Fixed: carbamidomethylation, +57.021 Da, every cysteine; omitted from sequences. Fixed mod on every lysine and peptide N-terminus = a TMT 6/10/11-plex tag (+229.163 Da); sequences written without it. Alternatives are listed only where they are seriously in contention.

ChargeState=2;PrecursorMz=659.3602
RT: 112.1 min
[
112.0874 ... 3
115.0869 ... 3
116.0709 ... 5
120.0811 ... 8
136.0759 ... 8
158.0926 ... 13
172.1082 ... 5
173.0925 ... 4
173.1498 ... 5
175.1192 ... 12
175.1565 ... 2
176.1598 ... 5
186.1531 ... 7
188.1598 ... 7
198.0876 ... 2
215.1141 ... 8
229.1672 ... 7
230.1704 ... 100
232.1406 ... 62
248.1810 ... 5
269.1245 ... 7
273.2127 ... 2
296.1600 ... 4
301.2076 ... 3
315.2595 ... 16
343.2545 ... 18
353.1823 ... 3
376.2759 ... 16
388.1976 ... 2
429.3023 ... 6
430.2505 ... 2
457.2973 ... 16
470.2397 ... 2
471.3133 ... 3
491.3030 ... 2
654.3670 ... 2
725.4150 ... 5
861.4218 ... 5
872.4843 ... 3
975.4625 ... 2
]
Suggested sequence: INPGNFVDGR (confident, 99%)
Modified residues: only the fixed ones
Molecular formula: C55[13C]4H93N16[15N]O17
Monoisotopic mass: 1316.7040 Da
Matched intensity: 73%
Bond coverage: 6 of 9
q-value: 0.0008
Precursor neutral mass: 1316.706 Da
Labelled peaks:
[
112.0874 ... 3 (imm. R-NH3)
115.0869 ... 3 (unknown)
116.0709 ... 5 (unknown)
120.0811 ... 8 (imm. F)
136.0759 ... 8 (unknown)
158.0926 ... 13 (y1-NH3)
172.1082 ... 5 (unknown)
173.0925 ... 4 (unknown)
173.1498 ... 5 (unknown)
175.1192 ... 12 (y1)
175.1565 ... 2 (unknown)
176.1598 ... 5 (unknown)
186.1531 ... 7 (unknown)
188.1598 ... 7 (unknown)
198.0876 ... 2 (unknown)
215.1141 ... 8 (y2-NH3)
229.1672 ... 7 (unknown)
230.1704 ... 100 (whole tag)
232.1406 ... 62 (y2)
248.1810 ... 5 (unknown)
269.1245 ... 7 (int NPG)
273.2127 ... 2 (unknown)
296.1600 ... 4 (unknown)
301.2076 ... 3 (unknown)
315.2595 ... 16 (a1)
343.2545 ... 18 (b1)
353.1823 ... 3 (unknown)
376.2759 ... 16 (unknown)
388.1976 ... 2 (unknown)
429.3023 ... 6 (a2)
430.2505 ... 2 (unknown)
457.2973 ... 16 (b2)
470.2397 ... 2 (unknown)
471.3133 ... 3 (unknown)
491.3030 ... 2 (unknown)
654.3670 ... 2 (unknown)
725.4150 ... 5 (b5)
861.4218 ... 5 (y8)
872.4843 ... 3 (b6)
975.4625 ... 2 (y9)
]

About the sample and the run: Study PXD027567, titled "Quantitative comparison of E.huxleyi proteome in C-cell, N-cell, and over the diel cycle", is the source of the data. The sample under study is from Emiliania huxleyi. Protein digestion was performed with trypsin. MS instrument: Q Exactive HF | fragmentation: HCD.